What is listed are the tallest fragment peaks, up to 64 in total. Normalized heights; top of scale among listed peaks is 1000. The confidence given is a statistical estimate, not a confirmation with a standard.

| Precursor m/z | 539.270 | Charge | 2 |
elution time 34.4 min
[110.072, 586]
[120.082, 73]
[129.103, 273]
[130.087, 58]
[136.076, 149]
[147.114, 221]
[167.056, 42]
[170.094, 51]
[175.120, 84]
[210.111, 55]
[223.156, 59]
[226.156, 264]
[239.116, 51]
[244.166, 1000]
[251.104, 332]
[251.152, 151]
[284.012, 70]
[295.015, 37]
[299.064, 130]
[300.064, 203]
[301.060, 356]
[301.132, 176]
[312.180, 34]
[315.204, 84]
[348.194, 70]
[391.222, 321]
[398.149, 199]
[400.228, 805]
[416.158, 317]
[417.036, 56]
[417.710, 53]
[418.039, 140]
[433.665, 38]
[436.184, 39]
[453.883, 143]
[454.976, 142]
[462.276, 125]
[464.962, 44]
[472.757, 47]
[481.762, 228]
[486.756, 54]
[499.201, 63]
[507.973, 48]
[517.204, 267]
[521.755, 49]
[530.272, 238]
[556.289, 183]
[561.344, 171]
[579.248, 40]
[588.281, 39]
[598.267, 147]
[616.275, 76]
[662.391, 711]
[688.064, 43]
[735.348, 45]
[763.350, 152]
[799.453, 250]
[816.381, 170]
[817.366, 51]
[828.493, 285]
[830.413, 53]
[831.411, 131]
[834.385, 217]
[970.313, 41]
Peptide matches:
* DYHTVFAPK: 90%
Modifications: none; Calculated mass: 1076.5291 Da; Bond coverage: 8 of 8; Protein match: Wilms tumor protein 1-interacting protein (WTIP, A6NIX2); Neutral mass: 1076.525 Da; Stretches of unproven order: none
Peaks accounted for: 110.072 -> imm H, 120.082 -> imm F, 129.103 -> y1-H2O, 130.087 -> y1-NH3, 136.076 -> imm Y, 147.114 -> y1, 226.156 -> y2-H2O, 239.116 -> internal-HT, 244.166 -> y2, 251.104 -> a2, 301.132 -> internal-YH, 315.204 -> y3, 348.194 -> internal-TVF, 391.222 -> y7-H2O++, 398.149 -> b3-H2O, 400.228 -> y7++, 416.158 -> b3, 462.276 -> y4, 472.757 -> y8-H2O++, 481.762 -> y8++, 499.201 -> b4-H2O, 517.204 -> b4, 530.272 -> parent-H2O++, 561.344 -> y5, 588.281 -> a5, 598.267 -> b5-H2O, 616.275 -> b5, 662.391 -> y6, 735.348 -> a6, 763.350 -> b6, 799.453 -> y7, 816.381 -> b7-H2O, 834.385 -> b7

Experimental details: Derived from Homo sapiens. The proteins had been digested by trypsin. The fragments were produced by HCD.